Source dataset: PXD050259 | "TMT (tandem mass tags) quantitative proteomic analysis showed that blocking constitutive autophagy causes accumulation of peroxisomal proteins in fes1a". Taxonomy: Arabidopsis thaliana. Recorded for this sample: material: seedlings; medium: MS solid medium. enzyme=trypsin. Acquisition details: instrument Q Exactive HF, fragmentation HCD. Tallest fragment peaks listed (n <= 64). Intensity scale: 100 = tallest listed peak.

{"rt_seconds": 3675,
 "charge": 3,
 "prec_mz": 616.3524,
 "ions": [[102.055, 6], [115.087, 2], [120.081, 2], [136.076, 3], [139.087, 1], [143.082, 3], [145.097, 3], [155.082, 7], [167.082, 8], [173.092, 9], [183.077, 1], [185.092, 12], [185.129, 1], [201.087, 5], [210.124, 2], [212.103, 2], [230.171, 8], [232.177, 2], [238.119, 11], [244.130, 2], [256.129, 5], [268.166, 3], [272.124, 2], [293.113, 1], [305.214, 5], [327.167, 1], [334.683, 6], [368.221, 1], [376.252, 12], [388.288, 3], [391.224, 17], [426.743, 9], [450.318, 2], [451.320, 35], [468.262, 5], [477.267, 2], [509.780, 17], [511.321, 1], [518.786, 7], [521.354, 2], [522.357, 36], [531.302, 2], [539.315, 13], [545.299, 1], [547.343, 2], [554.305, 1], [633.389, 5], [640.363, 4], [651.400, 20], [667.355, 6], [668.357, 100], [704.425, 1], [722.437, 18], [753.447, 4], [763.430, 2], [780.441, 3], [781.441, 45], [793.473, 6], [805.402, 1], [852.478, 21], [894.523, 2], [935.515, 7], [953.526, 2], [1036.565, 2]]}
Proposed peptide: [+304.2071]-AYEIATTAAEAK[+304.2071]
Est. probability: 0.99
Mods: a TMTpro tag on the N-terminus and a TMTpro tag on K12
Formula: C70[13C]14H137N15[15N]4O26
Monoisotopic mass: 1846.0333 Da
Matched intensity: 73%
Cleavages seen: 11 of 11
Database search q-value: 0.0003
Order not fixed by the main ion series: none
Peak identities:
102.055  immonium E
115.087  internal AA-CO
136.076  immonium Y
143.082  internal AA
145.097  internal AT-CO
155.082  internal AT-H2O
173.092  internal AT
183.077  internal AE-H2O
185.129  internal IA
201.087  internal AE
244.130  internal TAA
272.124  internal AAE
293.113  internal YE
305.214  cleaved tag
376.252  b1
451.320  y1
511.321  a2
522.357  y2
539.315  b2
633.389  y3-H2O
640.363  a3
651.400  y3
668.357  b3
704.425  y4-H2O
722.437  y4
753.447  a4
763.430  b4-H2O
781.441  b4
793.473  y5
852.478  b5
894.523  y6
935.515  b6-H2O
953.526  b6
1036.565  b7-H2O